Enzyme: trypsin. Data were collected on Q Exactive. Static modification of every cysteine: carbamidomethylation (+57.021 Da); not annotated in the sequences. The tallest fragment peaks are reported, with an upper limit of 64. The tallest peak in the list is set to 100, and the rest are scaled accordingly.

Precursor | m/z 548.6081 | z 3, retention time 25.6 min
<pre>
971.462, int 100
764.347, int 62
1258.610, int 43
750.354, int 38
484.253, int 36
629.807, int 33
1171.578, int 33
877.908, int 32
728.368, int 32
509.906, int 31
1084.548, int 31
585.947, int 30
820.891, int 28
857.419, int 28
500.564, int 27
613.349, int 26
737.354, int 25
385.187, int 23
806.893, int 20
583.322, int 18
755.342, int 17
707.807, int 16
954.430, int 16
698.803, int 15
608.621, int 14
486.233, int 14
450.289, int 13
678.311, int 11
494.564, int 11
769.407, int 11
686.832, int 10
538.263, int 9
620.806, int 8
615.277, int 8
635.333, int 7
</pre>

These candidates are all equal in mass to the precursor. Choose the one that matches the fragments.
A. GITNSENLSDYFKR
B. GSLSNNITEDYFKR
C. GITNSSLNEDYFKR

GITNSSLNEDYFKR, choice C.

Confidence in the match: 0.99
Ion assignments:
- y3, 450.289
- y4, 613.349
- y5, 728.368
- y6, 857.419
- y7, 971.462
- y7++, 486.233
- y8, 1084.548
- y9, 1171.578
- y10, 1258.610
- y10++, 629.807
- y11++, 686.832
- y12++, 737.354
- y7-NH3, 954.430
- y10-H2O++, 620.806
- y11-NH3++, 678.311